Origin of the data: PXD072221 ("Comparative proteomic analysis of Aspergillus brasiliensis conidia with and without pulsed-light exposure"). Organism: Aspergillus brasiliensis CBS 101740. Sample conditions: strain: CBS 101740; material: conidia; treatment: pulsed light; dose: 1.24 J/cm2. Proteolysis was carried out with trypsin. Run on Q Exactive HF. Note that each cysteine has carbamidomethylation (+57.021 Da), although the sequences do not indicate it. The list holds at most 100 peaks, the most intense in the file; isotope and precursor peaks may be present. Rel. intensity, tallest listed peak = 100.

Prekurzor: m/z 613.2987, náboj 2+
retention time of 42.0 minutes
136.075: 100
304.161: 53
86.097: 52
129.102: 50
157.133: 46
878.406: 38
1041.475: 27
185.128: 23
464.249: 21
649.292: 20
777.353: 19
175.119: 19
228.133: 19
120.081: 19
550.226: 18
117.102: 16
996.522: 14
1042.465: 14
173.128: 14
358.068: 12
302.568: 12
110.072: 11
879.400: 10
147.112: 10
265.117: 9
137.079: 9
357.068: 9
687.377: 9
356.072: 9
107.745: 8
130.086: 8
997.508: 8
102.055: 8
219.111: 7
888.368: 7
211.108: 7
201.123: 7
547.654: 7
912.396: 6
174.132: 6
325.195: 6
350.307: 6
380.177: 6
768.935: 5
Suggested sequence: ALYTQVMDER - 99%
Modified residues: none
Molecular formula: C52H84N14O18S
Precursor error: +1.6 ppm
Bond coverage: 7 of 9
Protein's organism: Aspergillus brasiliensis
Observed mass: 1224.583 Da
Residues the ladder does not order: A1-L2, M7-D8
Peak assignments: y1 = 175.119; y2 = 304.161; y4 = 550.226; y5 = 649.292; y6 = 777.353; y7 = 878.406; b2 = 185.128; y6-H2O++ = 380.177; a2 = 157.133; int(QV) = 228.133; int(YT) = 265.117; imm L/I = 86.097; imm E = 102.055; imm Y = 136.075; imm Y isotope = 137.079